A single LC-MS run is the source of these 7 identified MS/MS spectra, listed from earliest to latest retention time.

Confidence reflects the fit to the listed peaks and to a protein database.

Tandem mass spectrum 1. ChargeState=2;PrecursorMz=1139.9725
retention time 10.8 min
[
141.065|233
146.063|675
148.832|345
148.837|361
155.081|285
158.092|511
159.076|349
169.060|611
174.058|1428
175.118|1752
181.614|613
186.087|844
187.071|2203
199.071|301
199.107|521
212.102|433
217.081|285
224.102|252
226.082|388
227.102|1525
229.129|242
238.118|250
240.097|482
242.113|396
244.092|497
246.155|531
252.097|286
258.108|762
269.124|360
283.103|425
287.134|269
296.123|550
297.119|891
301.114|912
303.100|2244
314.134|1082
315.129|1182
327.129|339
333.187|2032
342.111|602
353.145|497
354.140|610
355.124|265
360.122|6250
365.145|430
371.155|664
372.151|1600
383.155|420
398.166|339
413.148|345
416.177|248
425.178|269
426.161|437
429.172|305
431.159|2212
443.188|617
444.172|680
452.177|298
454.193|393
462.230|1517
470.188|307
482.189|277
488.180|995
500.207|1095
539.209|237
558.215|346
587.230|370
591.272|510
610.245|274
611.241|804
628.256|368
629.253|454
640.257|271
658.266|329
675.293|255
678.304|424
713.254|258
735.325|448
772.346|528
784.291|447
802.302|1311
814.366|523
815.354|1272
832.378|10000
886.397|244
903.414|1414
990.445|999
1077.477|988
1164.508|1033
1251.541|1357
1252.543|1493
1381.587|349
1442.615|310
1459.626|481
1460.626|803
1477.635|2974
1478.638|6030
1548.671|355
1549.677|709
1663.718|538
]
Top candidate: [Acetyl]-MEGAGENAPESSSSAPGSEESAR (very high)
Fragment assignments: 832.378 [y8] | 360.122 [b3] | 1477.635 [y15] | 303.100 [b2] | 431.159 [b4] | 187.071 [int EG] | 333.187 [y3] | 175.118 [y1] | 372.151 [int AGEN] | 227.102 [int PE] | 462.230 [y4] | 1252.543 [y13 13C] | 174.058 [b1] | 903.414 [y9] | 1251.541 [y13] | 802.302 [b8] | 815.354 [y8-17] | 315.129 [int ENA] | 314.134 [int PES] | 1164.508 [y12] | 990.445 [y10] | 488.180 [b5] | 1077.477 [y11] | 301.114 [int GEN] | 297.119 [int ENA-18] | 186.087 [int NA] | 1460.626 [y15-18 13C] | 258.108 [int EGA] | 146.063 [a1] | 371.155 [int PGSE] | 169.060 [int EG-18] | 342.111 [b3-18] | 296.123 [int PES-18] | 246.155 [y2] | 814.366 [y8-18] | 199.107 [int PE-28] | 158.092 [y1-17] | 591.272 [y5] | 244.092 [int EN] | 240.097 [int EGA-18] | 1459.626 [y15-18] | 735.325 [y7] | 784.291 [b8-18] | 283.103 [int GEN-18] | 678.304 [y6] | 242.113 [int PGS] | 226.082 [int EN-18] | 587.230 [int PGSEES] | 1548.671 [y16] | 159.076 [int SA] | 413.148 [b4-18] | 199.071 [int ES-18] | 155.081 [int PG] | 217.081 [int ES] | 713.254 [b7-18] | 224.102 [int PGS-18] | 229.129 [y2-17] | 141.065 [int SA-18]

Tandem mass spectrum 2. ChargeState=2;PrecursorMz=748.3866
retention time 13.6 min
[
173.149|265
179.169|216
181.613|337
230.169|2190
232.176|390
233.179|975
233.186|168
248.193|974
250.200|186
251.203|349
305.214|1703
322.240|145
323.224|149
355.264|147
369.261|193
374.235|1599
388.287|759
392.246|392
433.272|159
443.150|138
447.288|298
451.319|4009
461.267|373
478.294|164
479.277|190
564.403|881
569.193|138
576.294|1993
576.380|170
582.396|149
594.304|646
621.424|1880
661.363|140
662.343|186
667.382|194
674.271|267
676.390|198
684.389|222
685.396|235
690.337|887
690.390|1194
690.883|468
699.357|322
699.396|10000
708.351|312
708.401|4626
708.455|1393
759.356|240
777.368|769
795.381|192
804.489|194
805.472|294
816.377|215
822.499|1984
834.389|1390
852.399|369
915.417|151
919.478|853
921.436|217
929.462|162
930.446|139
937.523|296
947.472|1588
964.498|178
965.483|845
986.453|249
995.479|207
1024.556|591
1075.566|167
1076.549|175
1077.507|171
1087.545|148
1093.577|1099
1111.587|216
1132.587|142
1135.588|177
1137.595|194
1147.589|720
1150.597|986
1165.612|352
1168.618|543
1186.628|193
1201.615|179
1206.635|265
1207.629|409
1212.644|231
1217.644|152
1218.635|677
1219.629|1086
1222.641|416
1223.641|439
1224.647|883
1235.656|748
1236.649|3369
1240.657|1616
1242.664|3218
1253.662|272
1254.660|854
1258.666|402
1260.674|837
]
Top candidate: [TMTpro]-S[Phospho]SDNSGLK[TMTpro] (high); [TMTpro]-SS[Phospho]DNSGLK[TMTpro] (very low)
Fragment assignments, assuming the first: 699.396 [p-98^2] | 451.319 [y1] | 576.294 [b3-98] | 822.499 [y5] | 621.424 [y3] | 305.214 [intact tag] | 947.472 [b7-98] | 708.455 [y4] | 834.389 [b6-98] | 690.337 [b4-98] | 564.403 [y2] | 777.368 [b5-98] | 1024.556 [y7] | 461.267 [b2-98] | 937.523 [y6] | 805.472 [y5-17] | 674.271 [b3] | 804.489 [y5-18]

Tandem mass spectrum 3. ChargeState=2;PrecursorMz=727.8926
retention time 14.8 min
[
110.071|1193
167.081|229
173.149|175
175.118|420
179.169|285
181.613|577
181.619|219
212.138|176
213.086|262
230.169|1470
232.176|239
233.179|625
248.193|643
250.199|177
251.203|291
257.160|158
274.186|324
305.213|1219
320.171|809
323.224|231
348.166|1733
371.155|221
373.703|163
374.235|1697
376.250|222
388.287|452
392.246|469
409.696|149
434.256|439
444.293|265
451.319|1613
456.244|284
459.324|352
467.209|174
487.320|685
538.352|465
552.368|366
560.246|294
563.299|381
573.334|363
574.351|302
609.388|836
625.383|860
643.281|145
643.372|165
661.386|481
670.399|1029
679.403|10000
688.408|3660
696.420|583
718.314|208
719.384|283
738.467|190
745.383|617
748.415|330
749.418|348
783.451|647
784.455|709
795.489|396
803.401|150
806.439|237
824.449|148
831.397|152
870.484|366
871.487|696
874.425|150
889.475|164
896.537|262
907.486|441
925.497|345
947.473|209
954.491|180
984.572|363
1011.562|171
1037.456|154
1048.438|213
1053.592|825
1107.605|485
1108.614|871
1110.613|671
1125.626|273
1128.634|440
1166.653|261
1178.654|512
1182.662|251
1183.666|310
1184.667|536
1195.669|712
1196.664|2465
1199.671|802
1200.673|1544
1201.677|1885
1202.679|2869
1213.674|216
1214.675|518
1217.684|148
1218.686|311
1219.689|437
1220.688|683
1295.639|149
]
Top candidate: [TMTpro]-S[Phospho]LSSSGTK[TMTpro] (high); [TMTpro]-SLS[Phospho]SSGTK[TMTpro] (very low)
Fragment assignments, assuming the first: 451.319 [y1] | 305.213 [intact tag] | 609.388 [y3] | 487.320 [b2-98] | 783.451 [y5] | 696.420 [y4] | 661.386 [b4-98] | 552.368 [y2] | 870.484 [y6] | 748.415 [b5-98] | 574.351 [b3-98]

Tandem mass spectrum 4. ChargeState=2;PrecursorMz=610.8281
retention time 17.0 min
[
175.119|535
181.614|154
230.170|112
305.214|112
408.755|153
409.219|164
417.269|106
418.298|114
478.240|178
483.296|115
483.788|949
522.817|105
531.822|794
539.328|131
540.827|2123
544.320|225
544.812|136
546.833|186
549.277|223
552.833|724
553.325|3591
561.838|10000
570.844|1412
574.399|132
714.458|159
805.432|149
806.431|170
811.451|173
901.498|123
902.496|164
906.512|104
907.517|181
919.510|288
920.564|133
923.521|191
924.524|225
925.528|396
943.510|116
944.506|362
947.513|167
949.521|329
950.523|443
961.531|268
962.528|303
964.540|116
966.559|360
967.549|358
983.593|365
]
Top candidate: [TMTpro]-LRAS[Phospho]FSR (high)
Fragment assignments: 561.838 [p-98^2] | 175.119 [y1] | 549.277 [y5-98] | 478.240 [y4-98] | 409.219 [y3] | 714.458 [b4-98] | 574.399 [b2] | 418.298 [b1] | 305.214 [intact tag]

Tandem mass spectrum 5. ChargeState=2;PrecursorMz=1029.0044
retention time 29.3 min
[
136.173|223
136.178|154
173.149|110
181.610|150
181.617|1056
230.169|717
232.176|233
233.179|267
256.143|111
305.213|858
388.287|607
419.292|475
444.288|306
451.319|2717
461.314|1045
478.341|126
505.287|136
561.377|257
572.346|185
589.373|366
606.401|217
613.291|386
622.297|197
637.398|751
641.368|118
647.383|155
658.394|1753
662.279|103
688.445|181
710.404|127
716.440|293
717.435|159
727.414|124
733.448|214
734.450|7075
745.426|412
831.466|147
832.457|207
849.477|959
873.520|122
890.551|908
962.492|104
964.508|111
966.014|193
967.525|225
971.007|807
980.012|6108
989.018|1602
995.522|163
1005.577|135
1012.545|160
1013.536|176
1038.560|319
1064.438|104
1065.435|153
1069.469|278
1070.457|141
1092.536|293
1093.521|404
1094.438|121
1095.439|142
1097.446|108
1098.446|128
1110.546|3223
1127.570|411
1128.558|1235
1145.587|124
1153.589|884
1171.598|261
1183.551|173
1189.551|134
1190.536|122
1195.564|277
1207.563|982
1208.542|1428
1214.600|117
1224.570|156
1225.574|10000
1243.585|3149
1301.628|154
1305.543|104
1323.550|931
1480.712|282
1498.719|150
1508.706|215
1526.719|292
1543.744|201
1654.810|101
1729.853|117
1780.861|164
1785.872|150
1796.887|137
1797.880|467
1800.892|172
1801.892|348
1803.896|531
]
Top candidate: [TMTpro]-RQS[Phospho]SSYDDPWK[TMTpro] (high)
Fragment assignments: 1225.574 [b8-98] | 734.450 [y3] | 980.012 [p-98^2] | 1110.546 [b7-98] | 451.319 [y1] | 658.394 [b3-98] | 461.314 [b1] | 849.477 [y4] | 1323.550 [b8] | 305.213 [intact tag] | 637.398 [y2] | 745.426 [b4-98] | 1127.570 [y6] | 613.291 [b8-98^2] | 589.373 [b2] | 716.440 [y3-18] | 561.377 [a2] | 1508.706 [b10-98] | 832.457 [b5-98] | 572.346 [b2-17] | 995.522 [b6-98] | 1301.628 [y8] | 1498.719 [y10-98] | 831.466 [y4-18] | 1214.600 [y7] | 964.508 [y5] | 1305.543 [b8-18] | 662.279 [b8^2]

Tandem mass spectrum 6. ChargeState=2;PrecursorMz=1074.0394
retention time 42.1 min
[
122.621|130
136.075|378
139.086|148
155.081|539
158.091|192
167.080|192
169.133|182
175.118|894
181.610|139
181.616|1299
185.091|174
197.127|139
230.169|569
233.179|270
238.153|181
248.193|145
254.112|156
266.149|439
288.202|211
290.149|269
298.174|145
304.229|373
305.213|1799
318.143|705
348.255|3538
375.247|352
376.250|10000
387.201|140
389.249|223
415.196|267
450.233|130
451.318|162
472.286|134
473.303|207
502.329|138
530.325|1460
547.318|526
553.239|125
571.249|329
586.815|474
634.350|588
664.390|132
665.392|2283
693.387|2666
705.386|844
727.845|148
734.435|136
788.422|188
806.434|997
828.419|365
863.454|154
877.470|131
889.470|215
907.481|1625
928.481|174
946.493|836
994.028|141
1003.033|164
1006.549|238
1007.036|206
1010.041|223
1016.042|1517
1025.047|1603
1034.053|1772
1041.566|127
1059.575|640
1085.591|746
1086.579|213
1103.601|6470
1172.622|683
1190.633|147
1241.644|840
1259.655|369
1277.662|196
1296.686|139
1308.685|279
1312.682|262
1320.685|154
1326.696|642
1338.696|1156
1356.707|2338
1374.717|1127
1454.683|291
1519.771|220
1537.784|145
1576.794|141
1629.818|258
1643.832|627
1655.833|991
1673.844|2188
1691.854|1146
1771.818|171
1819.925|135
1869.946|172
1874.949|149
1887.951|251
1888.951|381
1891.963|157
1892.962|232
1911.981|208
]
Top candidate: [TMTpro]-APGYPSS[Phospho]PVTTASGTTLR (very high)
Fragment assignments: 376.250 [b1] | 1103.601 [y11] | 348.255 [a1] | 693.387 [b4] | 1356.707 [y14-98] | 665.392 [a4] | 1673.844 [y17-98] | 305.213 [intact tag] | 907.481 [y9] | 1025.047 [p-98^2] | 530.325 [b3] | 806.434 [y8] | 175.118 [y1] | 705.386 [y7] | 946.493 [b7-98] | 1085.591 [y11-18] | 318.143 [int PGY] | 1172.622 [y12-98] | 634.350 [y6] | 155.081 [int PG] | 547.318 [y5] | 586.815 [y12-98^2] | 136.075 [imm Y] | 1259.655 [y13-98] | 1454.683 [y14] | 415.196 [int PGYP] | 1006.549 [y10] | 389.249 [y3] | 1519.771 [y15-98] | 889.470 [y9-18] | 1086.579 [y11-17] | 288.202 [y2] | 473.303 [b2] | 167.080 [int PS-18] | 158.091 [y1-17] | 788.422 [y8-18] | 169.133 [int PV-28] | 185.091 [int PS] | 1771.818 [y17] | 727.845 [y14^2] | 298.174 [int PVT] | 1576.794 [y16-98] | 197.127 [int PV] | 502.329 [a3] | 472.286 [y4-18] | 877.470 [b6]

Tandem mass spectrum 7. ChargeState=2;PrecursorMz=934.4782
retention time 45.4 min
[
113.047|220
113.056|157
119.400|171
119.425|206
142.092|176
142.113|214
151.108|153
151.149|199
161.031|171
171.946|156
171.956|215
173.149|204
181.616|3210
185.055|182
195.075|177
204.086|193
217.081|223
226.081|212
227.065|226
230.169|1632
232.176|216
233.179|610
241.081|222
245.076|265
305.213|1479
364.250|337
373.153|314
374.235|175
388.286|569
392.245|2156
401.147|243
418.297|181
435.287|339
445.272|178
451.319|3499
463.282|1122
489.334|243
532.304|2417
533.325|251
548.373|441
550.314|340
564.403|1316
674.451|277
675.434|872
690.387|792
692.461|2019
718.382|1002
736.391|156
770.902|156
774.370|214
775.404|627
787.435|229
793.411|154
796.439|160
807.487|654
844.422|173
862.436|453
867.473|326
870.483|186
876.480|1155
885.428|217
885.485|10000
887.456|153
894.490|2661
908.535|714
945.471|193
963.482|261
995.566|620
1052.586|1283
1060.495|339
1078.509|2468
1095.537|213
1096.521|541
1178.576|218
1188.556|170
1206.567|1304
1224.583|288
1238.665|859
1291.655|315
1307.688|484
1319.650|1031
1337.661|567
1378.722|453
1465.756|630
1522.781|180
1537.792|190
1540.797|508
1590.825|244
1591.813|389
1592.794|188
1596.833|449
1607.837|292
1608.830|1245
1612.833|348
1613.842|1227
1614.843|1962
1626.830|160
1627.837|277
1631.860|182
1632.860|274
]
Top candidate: [TMTpro]-SAS[Phospho]WGSTDQLK[TMTpro] (very high)
Fragment assignments: 885.485 [p-98^2] | 451.319 [y1] | 1078.509 [b8-98] | 532.304 [b3-98] | 392.245 [b1] | 692.461 [y3] | 305.213 [intact tag] | 564.403 [y2] | 1206.567 [b9-98] | 1052.586 [y7] | 463.282 [b2] | 1319.650 [b10-98] | 718.382 [b4-98] | 675.434 [y3-17] | 1238.665 [y8] | 908.535 [y5] | 807.487 [y4] | 775.404 [b5-98] | 995.566 [y6] | 1307.688 [y9-98] | 862.436 [b6-98] | 1378.722 [y10-98] | 435.287 [a2] | 364.250 [a1] | 674.451 [y3-18] | 963.482 [b7-98] | 217.081 [int TD] | 445.272 [b2-18]

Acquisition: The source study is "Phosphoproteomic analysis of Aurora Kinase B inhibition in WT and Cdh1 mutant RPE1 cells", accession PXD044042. The sample material stems from Homo sapiens. The proteins underwent trypsin digestion. Fragmentation by HCD; spectra measured on Orbitrap Eclipse.